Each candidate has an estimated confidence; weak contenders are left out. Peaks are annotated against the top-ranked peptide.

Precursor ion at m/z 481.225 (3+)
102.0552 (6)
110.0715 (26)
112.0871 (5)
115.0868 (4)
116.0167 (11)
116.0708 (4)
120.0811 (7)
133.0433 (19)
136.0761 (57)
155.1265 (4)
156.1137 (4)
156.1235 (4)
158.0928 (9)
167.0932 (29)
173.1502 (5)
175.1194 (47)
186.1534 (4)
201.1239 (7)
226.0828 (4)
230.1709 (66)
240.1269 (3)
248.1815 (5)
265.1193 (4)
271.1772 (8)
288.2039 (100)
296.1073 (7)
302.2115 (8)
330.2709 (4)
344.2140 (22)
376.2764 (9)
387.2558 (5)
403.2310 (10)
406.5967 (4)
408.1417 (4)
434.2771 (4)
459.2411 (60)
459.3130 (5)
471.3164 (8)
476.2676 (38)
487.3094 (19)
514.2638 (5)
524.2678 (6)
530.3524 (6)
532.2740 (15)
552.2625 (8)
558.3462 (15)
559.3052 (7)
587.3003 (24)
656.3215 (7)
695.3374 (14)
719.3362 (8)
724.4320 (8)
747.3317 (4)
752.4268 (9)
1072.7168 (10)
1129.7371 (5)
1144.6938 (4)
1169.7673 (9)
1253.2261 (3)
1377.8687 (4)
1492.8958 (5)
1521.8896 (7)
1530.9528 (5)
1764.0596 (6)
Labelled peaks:
- 175.12: y1
- 288.20: y2
- 403.23: y3
- 532.27: y4
- 695.34: y5
- 344.21: b1
- 459.24: b2
- 587.30: b3
- 747.33: b4
- 158.09: y1-NH3
- 271.18: y2-NH3
- 514.26: y4-H2O
- 559.31: a3
- 719.34: a4
- 408.14: YED internal
- 102.06: immonium E
- 112.09: immonium R-NH3
- 133.04: immonium C(cam)
- 136.08: immonium Y
- 230.17: tag ion
Proposed sequence: (+229.16)-NDQC(+57.02)YEDIR
Reliability: 0.99
Chemical formula: C56[13C]4H93N16[15N]O22S
Calculated monoisotopic mass: 1440.6506 Da
Share of listed intensity explained: 58%
Bonds covered: 8 of 8
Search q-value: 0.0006
Measured neutral mass: 1440.653 Da

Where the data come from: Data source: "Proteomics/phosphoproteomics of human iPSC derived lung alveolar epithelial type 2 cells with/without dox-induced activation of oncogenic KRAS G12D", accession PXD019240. The sample analysed here came from Homo sapiens. Recorded for this sample: strain: iPSC line with NKX2-1 GFP and SFTPC tdTomato reporters; material: iPSC-derived alveolar epithelial type 2 cells; genotype: doxycycline-inducible KRAS G12D in AAVS1; extract: whole proteome; tmt mix: doxycycline vs vehicle. Proteolysis was carried out with trypsin. Measurements were performed with Q Exactive HF-X as the instrument. Charge deconvolution was applied to those fragments whose charge was readable.